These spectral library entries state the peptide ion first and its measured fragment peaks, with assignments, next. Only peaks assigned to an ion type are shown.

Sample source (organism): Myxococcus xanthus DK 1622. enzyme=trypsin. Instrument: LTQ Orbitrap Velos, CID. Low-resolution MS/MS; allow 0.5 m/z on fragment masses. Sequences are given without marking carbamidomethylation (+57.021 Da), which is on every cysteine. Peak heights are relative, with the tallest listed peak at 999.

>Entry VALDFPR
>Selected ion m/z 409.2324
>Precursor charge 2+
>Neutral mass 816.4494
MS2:
143.0 | 112 (a2)
171.1 | 292 (b2)
272.3 | 42 (y2)
284.1 | 92 (b3)
324.3 | 163 (y5(2+))
381.2 | 113 (b4-H2O)
399.3 | 111 (b4)
400.4 | 140 (p-H2O(2+))
419.2 | 122 (y3)
534.2 | 345 (y4)
535.4 | 77 (y4 isotope)
647.4 | 999 (y5)
648.4 | 290 (y5 isotope)
718.4 | 124 (y6)
719.4 | 48 (y6 isotope)
Assignment confidence: confident

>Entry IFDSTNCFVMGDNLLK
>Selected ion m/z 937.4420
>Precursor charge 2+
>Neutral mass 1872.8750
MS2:
487.4 | 153 (y4)
602.4 | 88 (y5)
659.5 | 554 (y6)
678.6 | 100 (b6)
790.5 | 999 (y7)
791.5 | 245 (y7 isotope)
807.7 | 108 (y14(2+))
820.5 | 142 (b7-H2O)
838.5 | 149 (b7)
872.6 | 91 (y8-NH3)
881.3 | 160 (y15(2+))
889.6 | 435 (y8)
890.5 | 102 (y8 isotope)
1036.8 | 288 (y9)
1066.6 | 86 (b9-H2O)
1067.5 | 153 (b9-NH3)
1084.6 | 241 (b9)
1196.7 | 371 (y10)
1197.8 | 181 (y10 isotope)
1215.6 | 146 (b10)
1310.8 | 308 (y11)
1387.7 | 88 (b12)
1411.9 | 166 (y12)
1498.9 | 194 (y13)
1499.9 | 120 (y13 isotope)
1613.9 | 249 (y14)
1728.0 | 142 (b15)
Assignment confidence: confident

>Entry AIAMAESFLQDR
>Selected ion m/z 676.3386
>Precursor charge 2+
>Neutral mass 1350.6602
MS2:
290.2 | 165 (y2)
387.2 | 199 (b4)
418.2 | 493 (y3)
430.2 | 144 (a5)
458.2 | 269 (b5)
531.3 | 593 (y4)
548.9 | 222 (y9(2+))
587.3 | 578 (b6)
646.3 | 131 (a7)
661.4 | 162 (y5-NH3)
765.4 | 900 (y6)
803.4 | 149 (b8-H2O)
821.4 | 232 (b8)
876.4 | 186 (y7-H2O)
894.4 | 773 (y7)
934.5 | 365 (b9)
965.5 | 999 (y8)
966.7 | 102 (y8 isotope)
1062.5 | 255 (b10)
1096.5 | 239 (y9)
1167.6 | 427 (y10)
1177.7 | 109 (b11)
Assignment confidence: confident